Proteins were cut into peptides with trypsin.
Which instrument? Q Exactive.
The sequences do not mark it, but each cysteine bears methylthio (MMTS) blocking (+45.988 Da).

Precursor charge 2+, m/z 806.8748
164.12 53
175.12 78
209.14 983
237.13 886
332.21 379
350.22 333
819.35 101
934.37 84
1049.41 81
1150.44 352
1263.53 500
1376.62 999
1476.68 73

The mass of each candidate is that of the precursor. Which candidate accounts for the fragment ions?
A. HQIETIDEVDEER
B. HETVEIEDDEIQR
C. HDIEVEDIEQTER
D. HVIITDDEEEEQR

HVIITDDEEEEQR, labeled D. For the b and y ions, the match counts are 1 for A, 1 for B, 1 for C and 9 for D.

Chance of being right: 99%
Fragment annotation: y1 = 175.12, y6 = 819.35, y7 = 934.37, y8 = 1049.41, y9 = 1150.44, y10 = 1263.53, y11 = 1376.62, b2 = 237.13, b3 = 350.22, b3-H2O = 332.21, a2 = 209.14